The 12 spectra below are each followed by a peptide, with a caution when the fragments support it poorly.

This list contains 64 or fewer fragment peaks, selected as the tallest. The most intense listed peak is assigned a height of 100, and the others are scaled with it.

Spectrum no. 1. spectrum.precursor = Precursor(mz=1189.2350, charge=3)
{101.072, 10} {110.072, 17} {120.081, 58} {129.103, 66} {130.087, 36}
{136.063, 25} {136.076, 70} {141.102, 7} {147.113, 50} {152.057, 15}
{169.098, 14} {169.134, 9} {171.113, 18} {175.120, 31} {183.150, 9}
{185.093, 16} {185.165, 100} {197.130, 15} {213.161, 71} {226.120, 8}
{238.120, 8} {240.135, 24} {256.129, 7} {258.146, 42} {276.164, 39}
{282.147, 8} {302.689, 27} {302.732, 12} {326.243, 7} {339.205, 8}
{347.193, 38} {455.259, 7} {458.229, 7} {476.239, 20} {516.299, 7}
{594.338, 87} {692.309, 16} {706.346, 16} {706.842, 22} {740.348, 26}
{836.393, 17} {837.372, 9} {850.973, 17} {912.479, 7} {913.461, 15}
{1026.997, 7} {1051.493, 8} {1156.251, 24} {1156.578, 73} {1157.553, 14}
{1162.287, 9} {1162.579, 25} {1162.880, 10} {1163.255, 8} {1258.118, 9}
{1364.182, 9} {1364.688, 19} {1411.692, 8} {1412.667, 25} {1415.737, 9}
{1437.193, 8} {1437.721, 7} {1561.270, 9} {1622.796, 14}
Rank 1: S[Phospho]AVPRTPVYPTYTPPVRPAVTESYDTYEAEK with an M+1 precursor, highly likely
Modified residues: phosphorylation on S1
Theoretical neutral mass: 3563.6861 Da
Protein match: Coatomer subunit delta (NCU00493, Q7RWT5)
Peak annotations:
- 129.103: y1-18
- 130.087: y1-17
- 136.076: imm. Y
- 147.113: y1
- 240.135: b3-98
- 258.146: y2-18
- 347.193: y3
- 458.229: y4-18
- 476.239: y4
- 594.338: b6-98
- 692.309: b6
- 706.842: b12^2
- 740.348: y6
- 837.372: y7-18
- 1051.493: b9
- 1156.251: parent-98^3
- 1156.578: parent-98^3+i
- 1364.182: b25-98^2
- 1364.688: b25-98^2+i
- 1412.667: b12
- 1415.737: b13-98
- 1437.193: y25^2

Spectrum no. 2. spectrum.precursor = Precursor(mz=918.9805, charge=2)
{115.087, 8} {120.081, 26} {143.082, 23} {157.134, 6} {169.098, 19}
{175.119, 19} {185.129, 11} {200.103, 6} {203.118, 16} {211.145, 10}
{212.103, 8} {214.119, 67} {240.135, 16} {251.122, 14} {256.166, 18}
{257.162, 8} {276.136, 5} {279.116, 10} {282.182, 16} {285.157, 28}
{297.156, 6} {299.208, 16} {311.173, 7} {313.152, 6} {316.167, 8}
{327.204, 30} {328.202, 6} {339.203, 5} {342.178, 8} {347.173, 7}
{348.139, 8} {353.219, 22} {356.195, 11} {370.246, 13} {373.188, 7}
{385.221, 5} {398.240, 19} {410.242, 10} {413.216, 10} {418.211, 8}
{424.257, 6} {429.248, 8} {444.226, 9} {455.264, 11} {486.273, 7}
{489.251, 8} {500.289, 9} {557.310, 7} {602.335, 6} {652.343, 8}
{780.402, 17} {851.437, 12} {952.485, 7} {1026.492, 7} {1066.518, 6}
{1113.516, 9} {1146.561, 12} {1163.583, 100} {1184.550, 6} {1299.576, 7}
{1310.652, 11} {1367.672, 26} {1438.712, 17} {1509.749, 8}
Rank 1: AAALAAGFPNTAGAYSLNR with an M+1 precursor, almost certain
Modified residues: none
Theoretical neutral mass: 1834.9326 Da
Protein match: 3-ketoacyl-CoA thiolase (NCU09646, Q7S277)
Peak annotations:
- 115.087: a2
- 120.081: imm. F
- 143.082: b2
- 157.134: AL-28 internal
- 175.119: y1
- 185.129: AL internal
- 200.103: AAG internal
- 212.103: PN internal
- 214.119: b3
- 256.166: AAL internal
- 276.136: AGF internal
- 299.208: a4
- 313.152: PNT internal
- 327.204: b4
- 347.173: AAGF internal
- 370.246: a5
- 373.188: AGFP internal
- 385.221: y3-17
- 398.240: b5
- 652.343: y5
- 780.402: y7
- 851.437: y8
- 952.485: y9
- 1146.561: y11-17
- 1163.583: y11
- 1310.652: y12
- 1367.672: y13
- 1438.712: y14
- 1509.749: y15

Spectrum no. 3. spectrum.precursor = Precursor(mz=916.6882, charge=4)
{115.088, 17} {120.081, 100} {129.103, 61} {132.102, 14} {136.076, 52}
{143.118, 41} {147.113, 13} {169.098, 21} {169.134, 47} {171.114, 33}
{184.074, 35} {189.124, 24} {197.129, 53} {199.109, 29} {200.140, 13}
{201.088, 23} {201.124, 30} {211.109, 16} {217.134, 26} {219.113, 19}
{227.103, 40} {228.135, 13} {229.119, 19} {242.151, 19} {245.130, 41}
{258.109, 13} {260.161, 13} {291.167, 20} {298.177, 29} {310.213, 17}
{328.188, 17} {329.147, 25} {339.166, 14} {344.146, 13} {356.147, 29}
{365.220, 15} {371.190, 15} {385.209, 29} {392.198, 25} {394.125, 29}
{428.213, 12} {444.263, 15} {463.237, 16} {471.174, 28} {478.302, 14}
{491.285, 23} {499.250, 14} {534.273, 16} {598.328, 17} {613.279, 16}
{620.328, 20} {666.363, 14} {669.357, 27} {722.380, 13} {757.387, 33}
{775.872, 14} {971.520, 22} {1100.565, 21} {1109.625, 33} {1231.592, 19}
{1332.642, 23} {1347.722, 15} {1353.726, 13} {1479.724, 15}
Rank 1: GIAEQVAPVTPEEDGLYDDIAFTMETLHESLGSK with an M+1 precursor, almost certain
Modified residues: none
Theoretical neutral mass: 3661.7345 Da
Protein match: Glutamate carboxypeptidase (NCU07153, Q1K5Y1)
Peak annotations:
- 120.081: imm. F
- 129.103: y1-18
- 136.076: imm. Y
- 143.118: a2
- 147.113: y1
- 171.114: b2
- 242.151: b3
- 291.167: y3
- 298.177: PVT internal
- 329.147: AEQ internal
- 344.146: DDI internal
- 356.147: PEE internal
- 371.190: b4
- 394.125: YDD internal
- 428.213: AEQV internal
- 471.174: PEED internal
- 491.285: y5
- 499.250: b5
- 598.328: b6
- 620.328: y6
- 669.357: b7
- 757.387: y7
- 775.872: y14^2
- 971.520: y9
- 1100.565: y10
- 1231.592: y11
- 1332.642: y12
- 1479.724: y13

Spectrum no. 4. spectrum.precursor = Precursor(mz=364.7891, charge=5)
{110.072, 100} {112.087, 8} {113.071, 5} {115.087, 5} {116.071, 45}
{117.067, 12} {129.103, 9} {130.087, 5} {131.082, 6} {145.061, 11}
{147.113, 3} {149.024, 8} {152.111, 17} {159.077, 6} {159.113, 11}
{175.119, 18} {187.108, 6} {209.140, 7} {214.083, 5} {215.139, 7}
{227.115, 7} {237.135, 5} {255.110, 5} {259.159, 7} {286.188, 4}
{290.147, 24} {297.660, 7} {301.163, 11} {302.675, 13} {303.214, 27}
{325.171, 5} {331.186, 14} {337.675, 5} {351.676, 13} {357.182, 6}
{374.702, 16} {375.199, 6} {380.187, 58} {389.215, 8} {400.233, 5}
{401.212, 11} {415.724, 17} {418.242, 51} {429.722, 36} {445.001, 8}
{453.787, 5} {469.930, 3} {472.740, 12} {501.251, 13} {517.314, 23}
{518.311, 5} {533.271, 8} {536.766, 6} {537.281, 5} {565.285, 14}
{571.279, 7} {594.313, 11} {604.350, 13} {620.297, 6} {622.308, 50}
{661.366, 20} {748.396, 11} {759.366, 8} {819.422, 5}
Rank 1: GSRPSHHVE[Methyl]ASGSVDRK, highly likely
Modified residues: methylation on E9
Theoretical neutral mass: 1818.9085 Da
Error: +0.3 ppm
Protein match: 40S ribosomal protein S19 (NCU07826, Q7SBD8)
Peak annotations:
- 110.072: imm. H
- 112.087: imm. R-17
- 117.067: a2
- 129.103: y1-18
- 130.087: y1-17
- 131.082: AS-28 internal
- 145.061: b2
- 147.113: y1
- 152.111: y2^2
- 159.077: AS internal
- 159.113: SV-28 internal
- 187.108: SV internal
- 209.140: HV-28 internal
- 237.135: HV internal
- 259.159: y4^2
- 286.188: y2-17
- 301.163: b3
- 302.675: y5^2
- 303.214: y2
- 331.186: y6^2
- 374.702: y7^2
- 380.187: b7^2
- 400.233: y3-18
- 401.212: y3-17
- 418.242: y3
- 429.722: b8^2
- 472.740: y9-18^2
- 501.251: b9^2
- 517.314: y4
- 536.766: b10^2
- 571.279: b11-18^2
- 594.313: a6
- 622.308: b6
- 661.366: y6
- 748.396: y7
- 759.366: b7

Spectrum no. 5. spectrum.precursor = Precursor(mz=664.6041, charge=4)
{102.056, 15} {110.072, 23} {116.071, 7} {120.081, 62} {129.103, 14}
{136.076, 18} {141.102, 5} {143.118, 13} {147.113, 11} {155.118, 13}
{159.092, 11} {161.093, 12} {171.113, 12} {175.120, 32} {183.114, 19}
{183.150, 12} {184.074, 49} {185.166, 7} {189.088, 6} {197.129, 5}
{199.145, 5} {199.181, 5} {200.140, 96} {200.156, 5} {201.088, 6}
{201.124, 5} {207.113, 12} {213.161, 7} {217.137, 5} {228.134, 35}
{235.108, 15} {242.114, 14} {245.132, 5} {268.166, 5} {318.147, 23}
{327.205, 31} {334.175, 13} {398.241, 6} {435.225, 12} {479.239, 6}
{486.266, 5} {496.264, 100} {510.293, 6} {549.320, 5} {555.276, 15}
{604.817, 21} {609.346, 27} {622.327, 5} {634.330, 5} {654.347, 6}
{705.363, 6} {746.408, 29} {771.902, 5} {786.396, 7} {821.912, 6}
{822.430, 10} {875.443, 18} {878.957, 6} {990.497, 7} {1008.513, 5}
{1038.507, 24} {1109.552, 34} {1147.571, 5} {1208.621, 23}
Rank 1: NLVASTAELLTSFVVAYEHIPSHR with an M+1 precursor, almost certain
Modified residues: none
Theoretical neutral mass: 2653.3864 Da
Protein match: U3 small nucleolar RNA-associated protein 10 (rbg-5, Q7RZM8)
Peak annotations:
- 102.056: imm. E
- 110.072: imm. H
- 120.081: imm. F
- 136.076: imm. Y
- 143.118: VA-28 internal
- 161.093: ST-28 internal
- 171.113: VA internal
- 175.120: y1
- 185.166: LV-28 internal
- 189.088: ST internal
- 199.145: VV internal
- 200.140: a2
- 201.088: AE internal
- 207.113: SF-28 internal
- 213.161: LV internal
- 228.134: b2
- 235.108: SF internal
- 327.205: b3
- 334.175: SFV internal
- 398.241: b4
- 435.225: TSFV internal
- 479.239: y4-17
- 496.264: y4
- 555.276: y9^2
- 604.817: y10^2
- 609.346: y5
- 654.347: y11^2
- 746.408: y6
- 786.396: b8
- 821.912: y14^2
- 875.443: y7
- 1038.507: y8
- 1109.552: y9
- 1208.621: y10

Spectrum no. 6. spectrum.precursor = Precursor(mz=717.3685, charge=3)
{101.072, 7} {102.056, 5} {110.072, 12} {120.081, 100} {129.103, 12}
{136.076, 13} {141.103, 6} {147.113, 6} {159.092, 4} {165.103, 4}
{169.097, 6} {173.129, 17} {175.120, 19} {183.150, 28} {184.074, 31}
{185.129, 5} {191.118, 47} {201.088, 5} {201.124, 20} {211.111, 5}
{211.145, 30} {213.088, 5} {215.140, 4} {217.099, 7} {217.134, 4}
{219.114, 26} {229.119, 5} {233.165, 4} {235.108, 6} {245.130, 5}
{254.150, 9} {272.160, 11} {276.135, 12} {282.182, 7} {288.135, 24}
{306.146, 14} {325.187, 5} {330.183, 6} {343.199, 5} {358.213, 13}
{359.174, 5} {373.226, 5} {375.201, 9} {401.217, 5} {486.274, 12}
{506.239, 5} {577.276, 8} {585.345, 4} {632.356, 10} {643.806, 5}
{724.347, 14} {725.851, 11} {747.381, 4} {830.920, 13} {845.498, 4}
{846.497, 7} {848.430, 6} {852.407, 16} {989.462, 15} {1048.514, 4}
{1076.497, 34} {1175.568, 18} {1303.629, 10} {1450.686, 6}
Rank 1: AFSLAPLFQVSHQFAMGE[Methyl]R, highly likely
Modified residues: methylation on E18
Theoretical neutral mass: 2149.0779 Da
Error: +2.7 ppm
Protein match: Mitochondrial import receptor subunit tom40 (tom40, P24391)
Peak annotations:
- 101.072: imm. Q
- 110.072: imm. H
- 120.081: imm. F
- 141.103: AP-28 internal
- 169.097: AP internal
- 173.129: SL-28 internal
- 175.120: y1
- 183.150: PL-28 internal
- 185.129: LA internal
- 191.118: a2
- 201.088: GE[Methyl] internal
- 201.124: SL internal
- 211.145: PL internal
- 217.099: FS-18 internal
- 219.114: b2
- 235.108: FS internal
- 254.150: SLA-18 internal
- 272.160: SLA internal
- 276.135: FQ internal
- 282.182: LAP internal
- 288.135: b3-18
- 306.146: b3
- 358.213: PLF internal
- 375.201: y3
- 401.217: b4-18
- 486.274: PLFQ internal
- 506.239: y4
- 577.276: y5
- 585.345: PLFQV internal
- 643.806: y11-17^2
- 724.347: y6
- 725.851: y12^2
- 830.920: y14^2
- 852.407: y7
- 989.462: y8
- 1076.497: y9
- 1175.568: y10
- 1303.629: y11
- 1450.686: y12

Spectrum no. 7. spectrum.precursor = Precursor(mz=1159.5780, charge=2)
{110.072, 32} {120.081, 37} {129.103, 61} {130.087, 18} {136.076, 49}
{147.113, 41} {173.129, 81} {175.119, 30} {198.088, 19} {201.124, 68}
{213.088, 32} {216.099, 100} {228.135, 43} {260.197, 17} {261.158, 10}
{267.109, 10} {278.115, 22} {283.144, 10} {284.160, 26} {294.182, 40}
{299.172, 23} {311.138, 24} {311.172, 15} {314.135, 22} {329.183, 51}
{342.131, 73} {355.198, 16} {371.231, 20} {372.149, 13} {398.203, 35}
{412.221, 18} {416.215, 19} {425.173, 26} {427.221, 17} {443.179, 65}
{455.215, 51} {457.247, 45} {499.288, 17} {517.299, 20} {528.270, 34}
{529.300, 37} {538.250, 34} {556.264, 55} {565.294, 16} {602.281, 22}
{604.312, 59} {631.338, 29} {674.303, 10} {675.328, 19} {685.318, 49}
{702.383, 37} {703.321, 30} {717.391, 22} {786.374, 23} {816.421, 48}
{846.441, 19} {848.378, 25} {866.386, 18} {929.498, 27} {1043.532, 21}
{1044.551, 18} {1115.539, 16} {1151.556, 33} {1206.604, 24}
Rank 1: TVTNLASYNFYNLNANEQIK with an M+1 precursor, highly likely
Modified residues: none
Theoretical neutral mass: 2316.1386 Da
Protein match: serine C-palmitoyltransferase (NCU06870, Q7S0A8)
Peak annotations:
- 120.081: imm. F
- 129.103: y1-18
- 130.087: y1-17
- 136.076: imm. Y
- 147.113: y1
- 173.129: a2
- 201.124: b2
- 260.197: y2
- 284.160: b3-18
- 299.172: NLA internal
- 311.172: TNL-18 internal
- 329.183: TNL internal
- 371.231: y3-17
- 372.149: NEQ internal
- 398.203: b4-18
- 416.215: b4
- 499.288: y4-18
- 517.299: y4
- 529.300: b5
- 631.338: y5
- 702.383: y6
- 816.421: y7
- 929.498: y8
- 1206.604: y10

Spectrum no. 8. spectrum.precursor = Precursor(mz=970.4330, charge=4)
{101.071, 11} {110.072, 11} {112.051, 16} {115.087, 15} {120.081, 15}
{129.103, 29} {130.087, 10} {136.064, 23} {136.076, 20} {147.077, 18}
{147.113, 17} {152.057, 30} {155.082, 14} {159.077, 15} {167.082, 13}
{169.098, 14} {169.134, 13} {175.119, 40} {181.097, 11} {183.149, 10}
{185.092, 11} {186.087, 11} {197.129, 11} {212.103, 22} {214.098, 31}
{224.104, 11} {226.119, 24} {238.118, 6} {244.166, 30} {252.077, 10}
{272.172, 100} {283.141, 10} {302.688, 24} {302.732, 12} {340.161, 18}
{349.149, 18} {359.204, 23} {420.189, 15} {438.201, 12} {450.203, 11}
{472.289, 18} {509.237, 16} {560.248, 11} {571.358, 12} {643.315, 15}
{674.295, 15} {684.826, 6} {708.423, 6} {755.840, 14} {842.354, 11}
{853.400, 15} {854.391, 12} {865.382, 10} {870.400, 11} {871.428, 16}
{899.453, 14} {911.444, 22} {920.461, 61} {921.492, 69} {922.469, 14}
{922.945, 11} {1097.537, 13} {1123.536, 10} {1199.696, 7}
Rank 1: NPNYANPQNVVPSNSGPGPNGPPPPNAM[Oxidation]MHFNNS[Phospho]PR with an M+1 precursor, about even; else NPNYANPQNVVPSNS[Phospho]GPGPNGPPPPNAM[Oxidation]MHFNNSPR with an M+1 precursor, less likely
Peak annotations for the leading candidate:
- 101.071: imm. Q
- 110.072: imm. H
- 120.081: imm. F
- 136.076: imm. Y
- 175.119: y1
- 212.103: b2
- 272.172: y2
- 283.141: ANP internal
- 340.161: NPQ internal
- 349.149: NYA internal
- 560.248: b5
- 674.295: b6
- 755.840: y13-98^2
- 853.400: y7-98

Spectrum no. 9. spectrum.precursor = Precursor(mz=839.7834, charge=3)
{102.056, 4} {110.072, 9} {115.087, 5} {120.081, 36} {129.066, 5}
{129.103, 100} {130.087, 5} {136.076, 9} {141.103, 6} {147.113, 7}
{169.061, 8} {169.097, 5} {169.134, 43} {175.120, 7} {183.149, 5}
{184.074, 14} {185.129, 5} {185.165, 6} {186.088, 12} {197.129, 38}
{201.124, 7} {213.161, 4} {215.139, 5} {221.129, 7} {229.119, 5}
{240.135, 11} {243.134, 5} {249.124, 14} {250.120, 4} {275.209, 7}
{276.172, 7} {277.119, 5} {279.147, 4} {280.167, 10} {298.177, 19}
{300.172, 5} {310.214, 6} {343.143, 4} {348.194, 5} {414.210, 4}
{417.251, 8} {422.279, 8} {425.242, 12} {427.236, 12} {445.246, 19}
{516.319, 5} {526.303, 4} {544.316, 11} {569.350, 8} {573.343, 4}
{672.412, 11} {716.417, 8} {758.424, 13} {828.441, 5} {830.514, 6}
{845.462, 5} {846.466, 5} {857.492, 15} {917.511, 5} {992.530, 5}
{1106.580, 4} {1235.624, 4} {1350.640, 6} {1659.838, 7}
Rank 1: GQKPVTFVPVLDENFEFFFKK with an M+1 precursor, almost certain
Modified residues: none
Theoretical neutral mass: 2515.3151 Da
Protein match: Fatty acid synthase subunit beta (cel-2, V5IMJ4)
Peak annotations:
- 102.056: imm. E
- 120.081: imm. F
- 129.103: y1-18
- 130.087: y1-17
- 147.113: y1
- 169.061: b2-17
- 186.088: b2
- 275.209: y2
- 280.167: PVT-18 internal
- 298.177: PVT internal
- 310.214: PVL internal
- 348.194: VTF internal
- 422.279: y3
- 425.242: PVLD internal
- 445.246: PVTF internal
- 544.316: PVTFV internal
- 569.350: y4
- 716.417: y5
- 758.424: b7
- 828.441: y6-17
- 845.462: y6
- 846.466: y6+i
- 857.492: b8
- 992.530: y7
- 1106.580: y8
- 1235.624: y9
- 1350.640: y10
- 1659.838: y13

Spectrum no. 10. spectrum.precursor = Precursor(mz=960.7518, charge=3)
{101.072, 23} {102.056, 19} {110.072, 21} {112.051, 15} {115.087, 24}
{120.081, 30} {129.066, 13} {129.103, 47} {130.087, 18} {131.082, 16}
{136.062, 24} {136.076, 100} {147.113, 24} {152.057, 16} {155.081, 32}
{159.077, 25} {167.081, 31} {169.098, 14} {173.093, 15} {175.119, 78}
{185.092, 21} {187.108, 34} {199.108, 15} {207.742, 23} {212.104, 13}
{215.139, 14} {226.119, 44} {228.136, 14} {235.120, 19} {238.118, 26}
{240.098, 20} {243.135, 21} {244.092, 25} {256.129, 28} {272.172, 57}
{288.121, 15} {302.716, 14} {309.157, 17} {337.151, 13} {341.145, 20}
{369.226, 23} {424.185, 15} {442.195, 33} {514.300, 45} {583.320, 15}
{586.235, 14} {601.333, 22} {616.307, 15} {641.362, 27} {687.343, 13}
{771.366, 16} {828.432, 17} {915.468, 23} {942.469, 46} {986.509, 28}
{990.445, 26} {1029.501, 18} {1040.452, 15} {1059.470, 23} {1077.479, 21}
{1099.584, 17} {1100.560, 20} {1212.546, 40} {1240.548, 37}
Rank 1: RTQTEATSDSYPGTADASPFDS[Phospho]PLER with an M+1 precursor, highly likely
Modified residues: phosphorylation on S22
Theoretical neutral mass: 2878.2294 Da
Protein match: Delta-12 fatty acid desaturase (ods, Q7S463)
Peak annotations:
- 101.072: imm. Q
- 102.056: imm. E
- 120.081: imm. F
- 136.076: imm. Y
- 175.119: y1
- 238.118: PGT-18 internal
- 256.129: PGT internal
- 288.121: TAD internal
- 442.195: PGTAD internal
- 514.300: y4
- 583.320: y5-98
- 616.307: b5
- 687.343: b6
- 771.366: b7-17
- 942.469: y8-98
- 990.445: b9
- 1029.501: y9-98
- 1040.452: y8
- 1059.470: b10-18
- 1077.479: b10
- 1212.546: a11
- 1240.548: b11

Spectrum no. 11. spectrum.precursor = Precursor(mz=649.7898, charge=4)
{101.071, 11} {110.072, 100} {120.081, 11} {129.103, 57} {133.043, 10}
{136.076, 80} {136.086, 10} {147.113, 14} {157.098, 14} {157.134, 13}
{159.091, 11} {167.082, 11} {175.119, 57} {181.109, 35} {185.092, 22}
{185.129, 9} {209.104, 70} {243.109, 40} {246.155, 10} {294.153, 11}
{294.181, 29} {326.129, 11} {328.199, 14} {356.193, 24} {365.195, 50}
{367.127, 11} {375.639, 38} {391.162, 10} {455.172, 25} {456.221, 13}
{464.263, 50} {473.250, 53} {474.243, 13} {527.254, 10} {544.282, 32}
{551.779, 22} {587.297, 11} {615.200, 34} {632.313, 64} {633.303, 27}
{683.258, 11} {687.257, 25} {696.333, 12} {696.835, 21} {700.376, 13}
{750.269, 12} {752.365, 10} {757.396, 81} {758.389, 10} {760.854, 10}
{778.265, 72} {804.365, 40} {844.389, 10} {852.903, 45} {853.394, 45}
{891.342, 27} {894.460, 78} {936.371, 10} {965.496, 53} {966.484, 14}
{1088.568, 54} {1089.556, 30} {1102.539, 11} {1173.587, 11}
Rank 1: GMHEC[Carbamidomethyl]YLPSESMAHAHGGVAPSNR with an M+1 precursor, almost certain
Modified residues: carbamidomethylation on C5
Theoretical neutral mass: 2594.1213 Da
Protein match: Transcription factor (NCU10258, V5IPR6)
Peak annotations:
- 110.072: imm. H
- 129.103: GV-28 internal
- 133.043: imm. C(cam)
- 136.076: imm. Y
- 157.098: GV internal
- 167.082: PS-18 internal
- 175.119: y1
- 181.109: AH-28 internal
- 185.092: PS internal
- 209.104: AH internal
- 326.129: b3
- 455.172: b4
- 456.221: y4-17
- 473.250: y4
- 474.243: y10-18^2
- 527.254: y5-17
- 544.282: y5
- 551.779: y11^2
- 587.297: y12^2
- 615.200: b5
- 696.333: y14^2
- 696.835: y14^2+i
- 700.376: y7
- 750.269: a6
- 757.396: y8
- 760.854: y15^2
- 778.265: b6
- 804.365: y16^2
- 844.389: y17-17^2
- 852.903: y17^2
- 891.342: b7
- 894.460: y9
- 965.496: y10
- 1102.539: y11
- 1173.587: y12

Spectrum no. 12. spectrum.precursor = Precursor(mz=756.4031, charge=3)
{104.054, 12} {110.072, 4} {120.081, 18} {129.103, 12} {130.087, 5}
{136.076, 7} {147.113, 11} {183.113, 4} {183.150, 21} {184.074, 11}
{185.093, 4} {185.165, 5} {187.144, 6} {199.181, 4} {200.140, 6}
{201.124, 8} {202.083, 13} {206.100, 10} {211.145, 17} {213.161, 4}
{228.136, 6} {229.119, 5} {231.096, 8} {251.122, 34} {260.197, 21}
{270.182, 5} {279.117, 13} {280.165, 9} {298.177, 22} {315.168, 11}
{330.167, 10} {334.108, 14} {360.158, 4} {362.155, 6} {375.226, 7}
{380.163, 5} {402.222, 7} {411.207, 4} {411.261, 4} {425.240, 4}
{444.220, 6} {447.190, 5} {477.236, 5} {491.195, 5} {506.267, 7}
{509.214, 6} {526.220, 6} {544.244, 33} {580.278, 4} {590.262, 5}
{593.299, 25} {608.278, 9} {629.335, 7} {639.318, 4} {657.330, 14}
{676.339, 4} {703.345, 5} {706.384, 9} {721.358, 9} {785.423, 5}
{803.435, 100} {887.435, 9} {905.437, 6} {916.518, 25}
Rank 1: MFTEVLTTISN[Deamidated]IIPLSMDLK, more likely than not; else MFTEVLTTISNIIPLSMDLK with an M+1 precursor, less likely
Protein match: Exportin-1 (NCU01820, Q7RWC2)
Peak annotations for the leading candidate:
- 104.054: imm. M
- 120.081: imm. F
- 129.103: y1-18
- 130.087: y1-17
- 147.113: y1
- 183.113: IS-18 internal
- 183.150: IP-28 internal
- 185.165: VL-28 internal
- 201.124: IS internal
- 211.145: IP internal
- 213.161: VL internal
- 229.119: EV internal
- 251.122: a2
- 260.197: y2
- 279.117: b2
- 280.165: PLS-18 internal
- 298.177: PLS internal
- 330.167: TEV internal
- 334.108: SMD internal
- 360.158: MDL internal
- 362.155: b3-18
- 375.226: y3
- 380.163: b3
- 402.222: y7^2
- 411.261: IPLS internal
- 447.190: LSMD internal
- 477.236: FTEV internal
- 491.195: b4-18
- 506.267: y4
- 509.214: b4
- 544.244: PLSMD internal
- 580.278: a5
- 590.262: b5-18
- 593.299: y5
- 608.278: b5
- 657.330: PLSMDL internal
- 703.345: b6-18
- 706.384: y6
- 721.358: b6
- 785.423: y7-18
- 803.435: y7
- 905.437: b8-18
- 916.518: y8

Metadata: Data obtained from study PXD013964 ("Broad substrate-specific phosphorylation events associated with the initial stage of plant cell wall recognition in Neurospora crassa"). Species sampled: Neurospora crassa. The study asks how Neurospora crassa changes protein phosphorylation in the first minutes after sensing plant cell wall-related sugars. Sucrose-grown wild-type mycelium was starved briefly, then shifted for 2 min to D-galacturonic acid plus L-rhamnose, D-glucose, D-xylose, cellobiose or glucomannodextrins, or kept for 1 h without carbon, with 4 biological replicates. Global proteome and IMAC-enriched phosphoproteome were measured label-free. Digestion: trypsin. Acquisition was done on Q Exactive.